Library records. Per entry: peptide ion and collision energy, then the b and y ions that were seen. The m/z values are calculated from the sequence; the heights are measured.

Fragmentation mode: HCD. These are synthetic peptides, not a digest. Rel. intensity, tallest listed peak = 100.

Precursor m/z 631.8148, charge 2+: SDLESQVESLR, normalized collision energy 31
175.119 7 y1+
203.066 15 b2+
288.203 3 y2+
316.150 22 b3+
366.206 1 y6++
375.235 18 y3+
409.722 1 y7++
445.193 8 b4+
504.278 28 y4+
530.785 2 y9++
532.225 2 b5+
603.346 32 y5+
660.284 2 b6+
731.405 22 y6+
759.352 1 b7+
818.437 100 y7+
947.479 52 y8+
1060.563 11 y9+

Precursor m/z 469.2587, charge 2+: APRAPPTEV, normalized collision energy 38
118.086 73 y1+
169.097 11 b2+
198.621 10 b4++
247.148 100 b5++
295.674 12 b6++
325.198 52 b3+
346.198 4 b7++
396.235 100 b4+
445.229 3 y4+
493.288 23 b5+
542.282 8 y5+
590.341 3 b6+
691.389 50 b7+
820.431 43 b8+
866.473 5 y8+

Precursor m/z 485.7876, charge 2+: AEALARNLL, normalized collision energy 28
132.102 10 y1+
201.087 81 b2+
245.186 3 y2+
272.124 41 b3+
350.229 3 y6++
363.698 5 b7++
385.208 3 b4+
385.748 2 y7++
420.240 3 b8++
450.269 1 y8++
456.245 1 b5+
515.330 11 y4+
586.367 61 y5+
612.346 3 b6+
699.451 40 y6+
726.389 18 b7+
770.488 100 y7+
839.473 9 b8+
899.531 3 y8+

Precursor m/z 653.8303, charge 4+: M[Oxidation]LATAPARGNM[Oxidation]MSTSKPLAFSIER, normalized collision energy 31
175.119 15 y1+
261.127 35 b2+
304.162 3 y2+
332.164 22 b3+
417.246 2 y3+
433.212 2 b4+
466.764 23 y8++
504.278 10 y4+
530.811 5 y9++
651.346 16 y5+
668.367 4 y12++
671.340 3 y18+++
703.681 20 b20+++
703.691 20 y19+++
722.383 30 y6+
727.370 17 y20+++
732.692 2 b21+++
761.052 27 y21+++
770.387 4 b22+++
784.731 32 y22+++
807.405 5 y14++
813.401 3 b23+++
822.426 9 y23+++
828.440 5 b8+
835.467 13 y7+
864.426 3 y15++
889.423 3 b17++
932.520 100 y8+
999.504 4 b10+
1006.506 3 y18++
1055.018 3 b20++
1055.033 3 y19++
1060.615 3 y9+
1090.551 3 y20++
1147.647 5 y10+

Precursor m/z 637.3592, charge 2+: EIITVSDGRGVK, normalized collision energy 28
147.113 7 y1+
243.134 62 b2+
303.203 2 y3+
356.218 15 b3+
409.230 7 y8++
457.266 8 b4+
459.754 21 y9++
516.296 59 y10++
556.334 1 b5+
572.838 7 y11++
631.352 12 y6+
718.384 79 y7+
758.393 1 b7+
817.453 47 y8+
918.500 100 y9+
971.516 1 b9+
1028.537 2 b10+
1031.584 48 y10+
1127.605 9 b11+

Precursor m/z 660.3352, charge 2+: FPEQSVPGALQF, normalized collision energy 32
166.086 100 y1+
294.145 22 y2+
502.230 31 b4+
632.340 36 y6+
688.330 36 b6+
842.404 23 b8+
913.441 56 b9+

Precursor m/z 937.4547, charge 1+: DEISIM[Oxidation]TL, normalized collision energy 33
233.150 6 y2+
245.077 100 b2+
358.161 41 b3+
380.185 49 y3+
445.193 48 b4+
493.269 5 y4+
558.277 5 b5+
580.301 3 y5+
705.312 5 b6+
806.360 2 b7+

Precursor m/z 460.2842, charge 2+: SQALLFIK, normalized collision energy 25
147.113 7 y1+
216.098 55 b2+
260.197 6 y2+
287.135 13 b3+
317.220 1 y5++
400.219 3 b4+
407.265 10 y3+
416.768 3 y7++
513.303 1 b5+
520.349 13 y4+
633.433 20 y5+
660.372 2 b6+
704.471 100 y6+
773.456 1 b7+
832.529 1 y7+

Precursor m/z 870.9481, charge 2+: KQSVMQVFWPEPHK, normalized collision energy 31
147.113 20 y1+
257.161 16 b2+
284.172 6 y2+
344.193 7 b3+
381.224 100 y3+
443.261 7 b4+
510.267 4 y4+
574.302 13 b5+
607.320 79 y5+
702.360 5 b6+
793.399 31 y6+
797.895 15 b13++
801.429 19 b7+
806.901 15 y13++
940.468 30 y7+
948.497 18 b8+
1039.536 22 y8+
1134.576 31 b9+
1167.595 18 y9+
1298.635 28 y10+
1360.672 22 b11+
1484.735 26 y12+

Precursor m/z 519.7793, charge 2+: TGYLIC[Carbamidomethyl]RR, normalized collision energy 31
159.076 22 b2+
175.119 66 y1+
302.671 8 y4++
322.140 100 b3+
331.220 5 y2+
359.213 21 y5++
432.723 6 b7++
435.224 30 b4+
440.745 26 y6++
469.255 32 y7++
491.251 16 y3+
548.308 5 b5+
604.335 16 y4+
708.339 1 b6+
717.419 10 y5+
864.440 28 b7+
880.482 1 y6+

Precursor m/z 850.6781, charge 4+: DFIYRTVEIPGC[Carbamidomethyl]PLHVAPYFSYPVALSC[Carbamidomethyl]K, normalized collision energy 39
147.113 17 y1+
263.103 16 b2+
307.143 40 y2+
376.187 7 b3+
387.713 31 y7++
394.175 65 y3+
469.244 3 y8++
507.260 32 y4+
512.759 3 b8++
512.760 3 y9++
569.301 3 b9++
578.297 71 y5+
650.338 3 y17+++
677.365 32 y6+
695.351 6 b5+
774.418 100 y7+
796.399 5 b6+
895.467 10 b7+
899.951 36 b15++
937.481 11 y8+
949.485 20 b16++
985.004 27 b17++
1024.510 78 b8+
1024.513 78 y9+
1115.062 5 b19++
1137.594 52 b9+
1171.582 3 y10+
1291.668 3 b11+
1431.698 3 y12+
1451.699 13 b12+
1661.836 16 b14+

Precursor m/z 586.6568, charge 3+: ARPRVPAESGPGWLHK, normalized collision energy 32
147.113 19 y1+
228.146 5 b2+
241.153 1 b4++
284.172 24 y2+
290.688 1 b5++
369.208 2 y6++
374.732 2 b7++
397.256 3 y3+
439.254 9 b8++
482.770 2 b9++
511.281 6 b10++
559.807 2 b11++
588.318 27 b12++
640.357 2 y5+
681.357 77 b13++
737.409 3 y6+
737.899 100 b14++
765.912 11 y14++
794.431 2 y7+
806.429 14 b15++
881.463 3 y8+
1175.628 2 b12+

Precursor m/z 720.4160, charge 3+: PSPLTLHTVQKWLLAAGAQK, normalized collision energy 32
147.113 22 y1+
185.092 66 b2+
275.171 12 y2+
346.208 9 y3+
373.713 2 b7++
395.229 10 b4+
403.230 27 y4+
474.267 36 y5+
496.277 3 b5+
543.327 7 y10++
545.304 51 y6+
601.848 9 b11++
658.388 78 y7+
694.888 11 b12++
707.414 15 y13++
746.420 9 b7+
751.430 18 b13++
771.472 54 y8+
775.944 25 y14++
832.486 13 y15++
843.490 4 b15++
883.010 38 y16++
939.552 15 y17++
957.552 53 y9+
988.078 100 y18++
1031.594 26 y19++
1074.594 5 b10+
1085.647 10 y10+
1213.705 9 y11+
1312.774 3 y12+
1413.821 4 y13+

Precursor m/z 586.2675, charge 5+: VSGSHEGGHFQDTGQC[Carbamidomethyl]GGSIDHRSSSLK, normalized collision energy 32
147.113 13 y1+
187.108 6 b2+
244.129 1 b3+
260.197 4 y2+
331.161 1 b4+
347.229 1 y3+
377.204 2 y10+++
396.211 3 y11+++
407.730 43 y7++
413.511 2 b12+++
415.218 3 y12+++
424.686 4 b9++
434.261 1 y4+
447.194 2 b13+++
465.244 6 y8++
466.201 3 b14+++
468.220 3 b5+
468.561 10 y13+++
498.220 5 b10++
508.887 3 b15+++
521.293 3 y5+
521.786 7 y9++
562.249 12 b11++
565.302 14 y10++
593.812 33 y11++
597.263 5 b6+
619.763 25 b12++
622.323 100 y12++
670.287 19 b13++
677.394 2 y6+
698.797 36 b14++
702.338 56 y13++
762.827 19 b15++
766.368 2 y14++
814.453 9 y7+
848.365 4 b9+
929.480 4 y8+
995.433 4 b10+